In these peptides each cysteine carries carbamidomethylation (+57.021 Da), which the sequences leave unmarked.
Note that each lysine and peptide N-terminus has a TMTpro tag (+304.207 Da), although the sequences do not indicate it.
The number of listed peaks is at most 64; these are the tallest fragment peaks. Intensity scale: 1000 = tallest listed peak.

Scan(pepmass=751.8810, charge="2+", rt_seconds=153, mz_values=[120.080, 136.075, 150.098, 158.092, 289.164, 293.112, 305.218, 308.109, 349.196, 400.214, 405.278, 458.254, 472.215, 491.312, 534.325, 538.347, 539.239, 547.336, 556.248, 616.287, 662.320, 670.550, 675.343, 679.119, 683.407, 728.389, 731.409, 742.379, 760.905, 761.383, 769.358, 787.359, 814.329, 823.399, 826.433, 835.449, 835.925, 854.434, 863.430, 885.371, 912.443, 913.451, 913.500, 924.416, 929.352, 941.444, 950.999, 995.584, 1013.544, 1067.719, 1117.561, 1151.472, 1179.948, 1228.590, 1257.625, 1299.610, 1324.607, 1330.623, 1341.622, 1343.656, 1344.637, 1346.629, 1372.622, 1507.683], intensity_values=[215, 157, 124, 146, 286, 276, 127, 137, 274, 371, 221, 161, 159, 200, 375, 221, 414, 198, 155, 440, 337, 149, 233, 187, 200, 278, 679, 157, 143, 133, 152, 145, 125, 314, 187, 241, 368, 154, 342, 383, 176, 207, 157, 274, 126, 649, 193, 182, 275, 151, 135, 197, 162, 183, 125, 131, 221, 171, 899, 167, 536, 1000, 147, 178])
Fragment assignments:
mz,ion
769.358,y6
941.444,y8
835.449,b5
158.092,y1-NH3
924.416,y8-NH3
405.278,a1
534.325,a2
120.080,imm. F
Proposed peptide: QEATTVSCFR
Match confidence: 90%
Mods: only the fixed ones
Formula: C57[13C]7H104N16[15N]2O21S
Explained intensity: 14%
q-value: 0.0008
Protein's organism: Homo sapiens

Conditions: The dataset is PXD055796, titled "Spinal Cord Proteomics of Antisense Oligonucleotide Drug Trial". The sample was obtained from Homo sapiens. Conditions of this sample: run type: fraction series; material: spinal cord tissue; extract: high-pH reversed-phase peptide fraction; fraction: 57. The protease here was trypsin. Fragment spectra were generated by HCD and measured on Orbitrap Astral.